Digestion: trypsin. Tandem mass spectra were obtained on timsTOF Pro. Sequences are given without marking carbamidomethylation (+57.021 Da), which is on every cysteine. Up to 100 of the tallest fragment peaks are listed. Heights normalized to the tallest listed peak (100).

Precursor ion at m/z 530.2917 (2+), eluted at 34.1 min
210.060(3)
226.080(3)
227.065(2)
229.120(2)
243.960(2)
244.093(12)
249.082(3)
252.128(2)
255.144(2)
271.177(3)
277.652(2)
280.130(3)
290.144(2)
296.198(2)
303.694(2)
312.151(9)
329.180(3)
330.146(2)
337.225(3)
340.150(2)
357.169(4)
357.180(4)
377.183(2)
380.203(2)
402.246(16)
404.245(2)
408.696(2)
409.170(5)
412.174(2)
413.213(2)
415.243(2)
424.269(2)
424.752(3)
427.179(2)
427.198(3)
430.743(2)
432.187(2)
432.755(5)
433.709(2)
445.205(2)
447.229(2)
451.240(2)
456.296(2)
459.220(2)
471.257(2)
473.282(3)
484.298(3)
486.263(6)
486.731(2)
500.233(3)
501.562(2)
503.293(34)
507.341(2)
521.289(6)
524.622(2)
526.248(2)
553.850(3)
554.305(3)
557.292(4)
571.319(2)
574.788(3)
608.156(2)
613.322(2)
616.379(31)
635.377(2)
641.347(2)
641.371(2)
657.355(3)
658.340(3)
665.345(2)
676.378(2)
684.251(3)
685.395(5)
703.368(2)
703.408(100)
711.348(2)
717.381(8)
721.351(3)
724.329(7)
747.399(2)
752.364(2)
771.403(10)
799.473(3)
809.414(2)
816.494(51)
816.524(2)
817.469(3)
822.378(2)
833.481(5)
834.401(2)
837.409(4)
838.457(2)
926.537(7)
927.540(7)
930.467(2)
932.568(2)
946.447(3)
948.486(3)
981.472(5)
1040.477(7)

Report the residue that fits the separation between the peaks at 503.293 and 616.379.
A gap of 113.086 fits leucine or isoleucine (L/I), residue mass 113.084.

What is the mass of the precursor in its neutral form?
(m/z − 1.00728) × 2 = 1058.569 Da.

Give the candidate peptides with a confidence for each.
DQLSLTGGLR
Certainty: high, 99%
Not ruled out: none

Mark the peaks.
226.080 [b2-H2O], 227.065 [b2-NH3], 244.093 [b2], 271.177 [y2-NH3], 329.180 [a3], 340.150 [b3-NH3], 357.180 [b3], 402.246 [y4], 427.179 [b4-NH3], 486.263 [y5-NH3], 503.293 [y5], 521.289 [prec-H2O 2+], 557.292 [b5], 616.379 [y6], 658.340 [b6], 685.395 [y7-H2O], 703.408 [y7], 799.473 [y8-NH3], 816.494 [y8], 926.537 [y9-H2O], 927.540 [y9-H2O M+1]

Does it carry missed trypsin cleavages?
None present.

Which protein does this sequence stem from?
TonB-dependent receptor (CCNA_02048, A0A0H3C9P0), residues 422 to 431.

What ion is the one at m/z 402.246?
The ion at m/z 402.246 is y4, corresponding to the last 4 residues (GGLR), charge 1+.